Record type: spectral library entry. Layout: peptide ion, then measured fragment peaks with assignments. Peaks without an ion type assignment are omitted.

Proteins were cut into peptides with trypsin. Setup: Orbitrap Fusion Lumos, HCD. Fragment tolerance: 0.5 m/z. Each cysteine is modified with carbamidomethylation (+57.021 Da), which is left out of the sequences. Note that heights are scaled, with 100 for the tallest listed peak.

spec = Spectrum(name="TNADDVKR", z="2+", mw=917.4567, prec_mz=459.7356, msms=[
    (175.1, 12, "y(1)"),
    (188.2, 6, "a(2)"),
    (198.1, 5, "b(2)-H2O"),
    (216.1, 32, "b(2)"),
    (270.1, 3, "b(3)-NH3"),
    (287.2, 8, "b(3)"),
    (303.3, 4, "y(2)"),
    (352.4, 11, "y(6)++"),
    (402.3, 18, "y(3)"),
    (403.3, 5, "y(3) isotope"),
    (409.4, 24, "y(7)++"),
    (517.3, 34, "y(4)"),
    (518.4, 7, "y(4) isotope"),
    (614.4, 4, "y(5)-H2O"),
    (632.4, 44, "y(5)"),
    (633.4, 18, "y(5) isotope"),
    (685.5, 4, "y(6)-H2O"),
    (703.4, 100, "y(6)"),
    (704.4, 42, "y(6) isotope"),
    (800.4, 11, "y(7)-NH3"),
    (801.4, 5, "y(7)-NH3 isotope"),
    (817.4, 17, "y(7)"),
    (818.5, 9, "y(7) isotope")
])
Confidence in the match: 99%

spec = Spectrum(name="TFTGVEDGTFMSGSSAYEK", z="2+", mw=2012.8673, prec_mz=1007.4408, msms=[
    (221.1, 41, "a(2)"),
    (249.1, 30, "b(2)"),
    (258.1, 20, "y(2)-H2O"),
    (350.2, 12, "b(3)"),
    (389.2, 32, "b(4)-H2O"),
    (407.1, 22, "b(4)"),
    (439.3, 37, "y(3)"),
    (478.3, 23, "a(5)"),
    (488.3, 21, "b(5)-H2O"),
    (510.3, 20, "y(4)"),
    (597.3, 21, "y(5)"),
    (684.4, 15, "y(6)"),
    (741.3, 49, "y(7)"),
    (742.4, 16, "y(7) isotope"),
    (828.4, 83, "y(8)"),
    (829.4, 13, "y(8) isotope"),
    (959.5, 30, "y(9)"),
    (998.6, 17, "parent-H2O++"),
    (1106.5, 29, "y(10)"),
    (1107.5, 14, "y(10) isotope"),
    (1264.7, 43, "y(12)"),
    (1265.7, 22, "y(12) isotope"),
    (1379.6, 49, "y(13)"),
    (1380.7, 29, "y(13) isotope"),
    (1490.6, 18, "y(14)-H2O"),
    (1508.7, 100, "y(14)"),
    (1509.6, 26, "y(14) isotope"),
    (1765.7, 33, "y(17)"),
    (1766.7, 19, "y(17) isotope")
])
Confidence in the match: 99%

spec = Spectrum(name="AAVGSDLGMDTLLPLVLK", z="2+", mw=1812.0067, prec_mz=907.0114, msms=[
    (242.1, 14, "b(3)"),
    (260.1, 24, "y(2)"),
    (299.2, 8, "b(4)"),
    (341.3, 8, "y(3)-H2O"),
    (359.2, 28, "y(3)"),
    (483.2, 11, "b(6)-H2O"),
    (501.3, 14, "b(6)"),
    (569.4, 100, "y(5)"),
    (570.4, 27, "y(5) isotope"),
    (671.4, 10, "b(8)"),
    (682.5, 21, "y(6)"),
    (683.4, 8, "y(6) isotope"),
    (784.5, 8, "b(9)-H2O"),
    (795.6, 7, "y(7)"),
    (896.8, 13, "y(8)"),
    (898.0, 19, "parent-H2O++"),
    (1011.7, 29, "y(9)"),
    (1012.6, 12, "y(9) isotope"),
    (1142.8, 22, "y(10)"),
    (1199.7, 63, "y(11)"),
    (1200.8, 25, "y(11) isotope"),
    (1312.8, 10, "y(12)"),
    (1313.8, 10, "y(12) isotope"),
    (1427.8, 13, "y(13)"),
    (1571.9, 24, "y(15)"),
    (1573.0, 13, "y(15) isotope")
])
Confidence in the match: 99%